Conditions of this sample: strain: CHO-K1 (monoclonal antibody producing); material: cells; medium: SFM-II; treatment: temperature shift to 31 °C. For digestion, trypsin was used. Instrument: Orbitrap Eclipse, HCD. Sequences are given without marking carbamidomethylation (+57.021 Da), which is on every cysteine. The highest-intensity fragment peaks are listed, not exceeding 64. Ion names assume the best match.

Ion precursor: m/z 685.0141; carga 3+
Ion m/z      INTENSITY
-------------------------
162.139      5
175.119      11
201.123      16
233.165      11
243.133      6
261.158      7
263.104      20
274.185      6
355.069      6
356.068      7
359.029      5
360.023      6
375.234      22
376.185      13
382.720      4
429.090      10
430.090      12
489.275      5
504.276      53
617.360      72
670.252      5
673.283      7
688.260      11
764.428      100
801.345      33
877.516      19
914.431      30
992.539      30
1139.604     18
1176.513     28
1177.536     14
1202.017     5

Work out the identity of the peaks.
{"175.119": "y1+", "274.185": "y2+", "375.234": "y3+", "504.276": "y4+", "617.360": "y5+", "764.428": "y6+", "382.720": "y6++", "877.516": "y7+", "992.539": "y8+", "1139.604": "y9+", "688.260": "b7+", "801.345": "b8+", "914.431": "b9+", "1176.513": "b11+", "670.252": "b7-H2O+", "201.123": "internal TV", "233.165": "internal LF-CO", "243.133": "internal EL", "261.158": "internal LF", "263.104": "internal FD", "376.185": "internal LFD", "673.283": "internal PSDMEL"}

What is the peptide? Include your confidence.
AGPSDMELLFDIFLETVR
Reliability: confident, 99%
Lower-ranked matches: none

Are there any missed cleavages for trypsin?
None present.